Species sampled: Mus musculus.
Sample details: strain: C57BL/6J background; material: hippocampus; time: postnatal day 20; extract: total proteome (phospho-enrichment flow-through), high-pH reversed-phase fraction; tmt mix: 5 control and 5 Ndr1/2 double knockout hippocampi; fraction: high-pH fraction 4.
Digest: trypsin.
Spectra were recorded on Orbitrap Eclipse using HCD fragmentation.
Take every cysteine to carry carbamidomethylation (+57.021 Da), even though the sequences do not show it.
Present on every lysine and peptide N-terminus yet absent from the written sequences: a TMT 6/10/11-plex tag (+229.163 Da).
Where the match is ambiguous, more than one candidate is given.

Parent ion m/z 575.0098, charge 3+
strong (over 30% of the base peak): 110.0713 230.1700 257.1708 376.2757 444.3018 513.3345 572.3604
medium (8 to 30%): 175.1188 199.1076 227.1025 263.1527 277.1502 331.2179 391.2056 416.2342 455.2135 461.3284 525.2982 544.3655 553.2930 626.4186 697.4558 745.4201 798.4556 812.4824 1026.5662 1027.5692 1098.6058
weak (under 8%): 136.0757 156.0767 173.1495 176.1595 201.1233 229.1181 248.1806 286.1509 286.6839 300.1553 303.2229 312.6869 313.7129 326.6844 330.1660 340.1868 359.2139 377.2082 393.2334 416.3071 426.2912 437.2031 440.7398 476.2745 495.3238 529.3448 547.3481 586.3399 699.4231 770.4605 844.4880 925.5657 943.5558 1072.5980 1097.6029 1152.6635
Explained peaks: 572.3604 = b3, 376.2757 = y1, 513.3345 = y2, 230.1700 = whole tag, 257.1708 = y2++, 444.3018 = b2, 110.0713 = immonium H, 798.4556 = b5, 331.2179 = b1, 227.1025 = internal-PE, 1027.5692 = b7 M+1, 1026.5662 = b7, 455.2135 = internal-PELD, 544.3655 = a3, 199.1076 = internal-PE-CO, 626.4186 = y3, 1098.6058 = b8 M+1, 812.4824 = y5, 697.4558 = y4, 1097.6029 = b8, 229.1181 = internal-LD, 416.3071 = a2, 770.4605 = a5, 303.2229 = a1, 313.7129 = y3++, 340.1868 = internal-PEL, 201.1233 = internal-LD-CO, 495.3238 = y2-H2O, 925.5657 = y6, 426.2912 = b2-H2O, 300.1553 = internal-LDA
Suggested sequence: TLQPELDALHK (0.99)
Molecular formula: C72[13C]8H133N17[15N]2O22 | Mass error: -0.3 ppm | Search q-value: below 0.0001 | Source protein: Golgb1 protein (Golgb1, B2RWW2)
Likely interfering peptide: EGHVEVVSELLQR, charge 3, m/z 575.32; its peaks: 175.1188 = y1, 416.2342 = b2, 529.3448 = y4, 553.2930 = b3, 745.4201 = y6, 844.4880 = y7, 943.5558 = y8, 1072.5980 = y9